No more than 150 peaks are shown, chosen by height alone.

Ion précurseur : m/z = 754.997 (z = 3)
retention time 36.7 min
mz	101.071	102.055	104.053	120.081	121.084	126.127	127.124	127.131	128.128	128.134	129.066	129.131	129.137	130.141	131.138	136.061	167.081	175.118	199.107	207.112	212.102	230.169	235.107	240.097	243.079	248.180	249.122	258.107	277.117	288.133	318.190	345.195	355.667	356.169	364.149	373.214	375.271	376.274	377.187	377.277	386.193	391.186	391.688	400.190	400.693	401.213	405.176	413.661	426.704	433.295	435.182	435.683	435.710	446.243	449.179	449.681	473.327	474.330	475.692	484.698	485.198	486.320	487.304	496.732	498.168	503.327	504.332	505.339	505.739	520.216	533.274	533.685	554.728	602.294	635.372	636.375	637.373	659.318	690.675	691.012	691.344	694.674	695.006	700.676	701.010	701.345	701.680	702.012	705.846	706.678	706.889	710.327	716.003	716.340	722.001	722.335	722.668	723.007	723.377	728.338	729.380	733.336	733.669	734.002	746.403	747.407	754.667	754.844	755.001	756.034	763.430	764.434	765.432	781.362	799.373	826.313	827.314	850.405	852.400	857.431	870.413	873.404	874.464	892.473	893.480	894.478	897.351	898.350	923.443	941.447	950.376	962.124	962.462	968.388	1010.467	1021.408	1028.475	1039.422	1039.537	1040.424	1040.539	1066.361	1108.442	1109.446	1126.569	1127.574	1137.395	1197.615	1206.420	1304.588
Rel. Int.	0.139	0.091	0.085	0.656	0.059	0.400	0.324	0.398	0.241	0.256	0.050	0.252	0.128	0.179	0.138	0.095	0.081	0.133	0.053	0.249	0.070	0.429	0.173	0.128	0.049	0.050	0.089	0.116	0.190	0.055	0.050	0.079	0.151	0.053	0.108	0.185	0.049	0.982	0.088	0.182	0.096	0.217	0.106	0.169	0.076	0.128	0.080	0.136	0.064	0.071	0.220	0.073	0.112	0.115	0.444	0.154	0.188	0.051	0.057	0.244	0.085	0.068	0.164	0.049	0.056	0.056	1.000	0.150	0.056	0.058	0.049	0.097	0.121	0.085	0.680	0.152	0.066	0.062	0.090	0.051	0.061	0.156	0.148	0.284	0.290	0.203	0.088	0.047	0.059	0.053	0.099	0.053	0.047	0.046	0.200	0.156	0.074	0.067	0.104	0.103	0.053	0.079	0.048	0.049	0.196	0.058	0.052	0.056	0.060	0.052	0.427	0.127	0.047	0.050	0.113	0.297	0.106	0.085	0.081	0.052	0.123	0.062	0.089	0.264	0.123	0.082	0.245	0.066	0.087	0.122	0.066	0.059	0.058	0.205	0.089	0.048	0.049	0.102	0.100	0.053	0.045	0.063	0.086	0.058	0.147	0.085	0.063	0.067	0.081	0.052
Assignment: [TMT6plex]-DTSS[Phospho]GS[Phospho]AAASFEQMQK[TMT6plex]
Probability correct: 90%
Other possibilities: [TMT6plex]-DTS[Phospho]SGS[Phospho]AAASFEQMQK[TMT6plex] - 10%
These differ only in where the modification sits.
Intensity explained: 59%; Bonds covered: 11 of 15; Order not shown by the fragments: S4-A8
Marked peaks (first sequence): 376.274 = y1; 504.332 = y2; 635.372 = y3; 318.190 = y3^2+; 763.430 = y4; 892.473 = y5; 1039.537 = y6; 1126.569 = y7; 1197.615 = y8; 345.195 = b1; 446.243 = b2; 533.274 = b3; 1066.361 = b8; 1137.395 = b9; 486.320 = y2-18; 487.304 = y2-17; 746.403 = y4-17; 874.464 = y5-18; 602.294 = b4-98; 659.318 = b5-98; 826.313 = b6-98; 897.351 = b7-98; 968.388 = b8-98; 1039.422 = b9-98; 1206.420 = b10-18; 207.112 = int SF-28; 235.107 = int SF; 240.097 = int EQ-18; 249.122 = int FE-28; 258.107 = int EQ; 277.117 = int FE; 364.149 = int SFE; 405.176 = int FEQ; 435.182 = int ASFE; 101.071 = Imm-Q; 102.055 = Imm-E; 104.053 = Imm-M; 120.081 = Imm-F; 230.169 = intact tag; 126.127 = reporter ion; 127.124 = reporter ion; 127.131 = reporter ion; 128.128 = reporter ion; 128.134 = reporter ion; 129.131 = reporter ion; 129.137 = reporter ion; 130.141 = reporter ion; 131.138 = reporter ion; 121.084 = Imm-F isotope; 377.277 = y1 isotope; 505.339 = y2 isotope; 636.375 = y3 isotope; 637.373 = y3 2nd isotope; 747.407 = y4-17 isotope; 764.434 = y4 isotope; 765.432 = y4 2nd isotope; 827.314 = b6-98 isotope; 893.480 = y5 isotope; 894.478 = y5 2nd isotope; 898.350 = b7-98 isotope; 1040.424 = b9-98 isotope; 1040.539 = y6 isotope; 1127.574 = y7 isotope

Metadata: Sample source (organism): Danio rerio. Experimental condition: material: liver; extract: IMAC phosphopeptide enrichment; tmt mix: wild type and elovl6 knockout livers. The digestion used trypsin. Instrument = Q Exactive Plus; fragmentation = HCD.